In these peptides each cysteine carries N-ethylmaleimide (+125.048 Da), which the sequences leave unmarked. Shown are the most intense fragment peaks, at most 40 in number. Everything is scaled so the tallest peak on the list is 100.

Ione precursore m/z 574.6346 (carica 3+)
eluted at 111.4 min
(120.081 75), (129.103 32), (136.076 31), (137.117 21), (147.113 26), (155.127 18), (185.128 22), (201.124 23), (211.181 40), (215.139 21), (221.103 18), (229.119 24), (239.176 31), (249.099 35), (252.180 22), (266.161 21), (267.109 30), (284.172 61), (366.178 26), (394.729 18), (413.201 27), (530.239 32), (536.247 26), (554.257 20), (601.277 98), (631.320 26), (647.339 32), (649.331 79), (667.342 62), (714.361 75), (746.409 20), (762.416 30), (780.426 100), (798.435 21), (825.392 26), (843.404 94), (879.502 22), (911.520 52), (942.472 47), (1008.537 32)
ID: EHVTSILVEIAMDHK - 99%
Intensity explained: 71%
Bonds covered: 11 of 14
Observed mass: 1720.882 Da
Stretches of unproven order: E1-H2, T4-S5, M12-D13
Annotation:
(120.081 75) = n/a, (129.103 32) = y1-H2O, (136.076 31) = n/a, (137.117 21) = n/a, (147.113 26) = y1, (155.127 18) = n/a, (185.128 22) = int(IA), (201.124 23) = int(VT), (211.181 40) = n/a, (215.139 21) = n/a, (221.103 18) = n/a, (229.119 24) = int(VE), (239.176 31) = n/a, (249.099 35) = b2-H2O, (252.180 22) = n/a, (266.161 21) = y2-H2O, (267.109 30) = b2, (284.172 61) = y2, (366.178 26) = b3, (394.729 18) = n/a, (413.201 27) = y7-H2O²⁺, (530.239 32) = y4, (536.247 26) = b5-H2O, (554.257 20) = b5, (601.277 98) = y5, (631.320 26) = n/a, (647.339 32) = n/a, (649.331 79) = b6-H2O, (667.342 62) = b6, (714.361 75) = y6, (746.409 20) = n/a, (762.416 30) = b7-H2O, (780.426 100) = b7, (798.435 21) = n/a, (825.392 26) = y7-H2O, (843.404 94) = y7, (879.502 22) = b8, (911.520 52) = n/a, (942.472 47) = y8, (1008.537 32) = b9

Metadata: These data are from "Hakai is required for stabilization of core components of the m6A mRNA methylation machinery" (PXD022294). The sample originates from Drosophila melanogaster. Conditions of this sample: strain: S2R+; material: cells; silac mix: Hakai knockdown (heavy) vs lacZ control knockdown (light), forward. The proteins were cleaved with trypsin. Acquisition: HCD on Q Exactive Plus.